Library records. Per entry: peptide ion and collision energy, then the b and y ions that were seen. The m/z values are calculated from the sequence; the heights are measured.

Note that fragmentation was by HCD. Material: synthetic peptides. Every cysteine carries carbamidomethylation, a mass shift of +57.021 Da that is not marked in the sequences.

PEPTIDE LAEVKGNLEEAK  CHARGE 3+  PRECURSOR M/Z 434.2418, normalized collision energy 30
147.11	639	y1
185.13	999	b2
218.15	759	y2
299.68	40	b6^2
314.17	430	b3
347.19	230	y3
413.24	180	b4
444.74	310	y8^2
476.24	589	y4
494.28	460	y9^2
542.29	190	b10^2
589.32	270	y5
594.32	220	y11^2
712.40	90	b7
888.48	559	y8
987.55	190	y9

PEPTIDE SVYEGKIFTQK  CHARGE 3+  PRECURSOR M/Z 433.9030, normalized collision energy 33
147.11	959	y1
187.11	430	b2
275.17	180	y2
376.22	380	y3
411.25	300	y7^2
475.77	120	y8^2
523.29	569	y4
557.30	549	y9^2
636.37	519	y5
821.49	999	y7
950.53	320	y8

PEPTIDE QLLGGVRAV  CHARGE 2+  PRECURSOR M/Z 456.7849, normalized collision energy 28
242.15	140	b2
336.21	70	y7^2
345.22	70	y3
355.23	70	b3
398.25	60	b8^2
444.29	50	y4
501.31	190	y5
558.34	999	y6
671.42	879	y7
784.50	60	y8

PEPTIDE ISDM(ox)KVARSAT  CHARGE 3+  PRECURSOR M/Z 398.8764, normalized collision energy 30
120.07	115	y1
191.10	11	y2
201.12	46	b2
316.15	23	b3
366.72	115	y7^2
434.24	103	y4
440.24	562	y8^2
459.25	23	b8^2
497.75	149	y9^2
505.27	689	y5
541.27	999	y10^2
604.34	723	y6
732.44	333	y7
879.47	34	y8

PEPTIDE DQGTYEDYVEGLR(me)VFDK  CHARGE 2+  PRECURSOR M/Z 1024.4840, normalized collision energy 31
147.11	140	y1
244.09	639	b2
262.14	140	y2
301.11	310	b3
402.16	310	b4
409.21	140	y3
508.28	140	y4
565.23	110	b5
620.34	50	y10^2
677.85	140	y11^2
678.39	270	y5
694.27	130	b6
809.29	140	b7
823.91	380	y13^2
848.50	769	y7
874.43	180	y14^2
893.92	190	b15^2
902.94	649	y15^2
966.97	310	y16^2
977.54	999	y8
1071.43	40	b9
1076.61	629	y9
1239.67	709	y10
1354.70	779	y11
1483.74	579	y12
1646.81	250	y13
1804.88	120	y15

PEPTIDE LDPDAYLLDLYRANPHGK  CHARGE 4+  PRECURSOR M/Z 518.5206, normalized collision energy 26
204.13	40	y2
229.12	300	b2
352.53	30	y9^3
390.87	40	y10^3
428.57	90	y11^3
438.25	30	y4
466.26	30	y12^3
471.75	140	y8^2
512.24	140	b5
520.62	10	y13^3
528.29	260	y9^2
585.80	999	y10^2
614.99	979	y16^3
642.35	759	y11^2
653.33	40	y17^3
675.30	320	b6
698.89	300	y12^2
780.42	130	y13^2
788.38	190	b7
815.94	130	y14^2
873.45	120	y15^2

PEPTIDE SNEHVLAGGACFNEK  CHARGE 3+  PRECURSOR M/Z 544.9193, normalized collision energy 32
147.11	170	y1
202.08	70	b2
269.14	20	y4^2
276.16	120	y2
284.13	30	b5^2
340.67	20	b6^2
349.15	330	y5^2
376.19	30	b7^2
384.67	100	y6^2
390.20	330	y3
404.70	20	b8^2
413.18	50	y7^2
433.21	50	b9^2
441.69	50	y8^2
468.18	440	b4
468.73	20	b10^2
477.21	30	y9^2
537.27	739	y4
567.25	669	b5
651.82	20	y12^2
680.34	350	b6
697.30	999	y5
743.82	70	b14^2
751.37	200	b7
768.33	190	y6
808.39	90	b8
825.36	180	y7
865.42	320	b9
882.38	450	y8
936.45	100	b10
953.41	180	y9
1066.50	40	y10
1165.57	20	y11

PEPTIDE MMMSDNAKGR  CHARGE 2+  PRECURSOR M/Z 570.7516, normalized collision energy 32
175.12	40	y1
232.14	100	y2
263.09	490	b2
330.67	20	y6^2
360.24	50	y3
374.19	90	y7^2
394.13	50	b3
431.27	50	y4
439.71	380	y8^2
505.23	260	y9^2
545.32	220	y5
596.19	10	b5
660.34	170	y6
747.37	709	y7
878.41	999	y8
1009.46	240	y9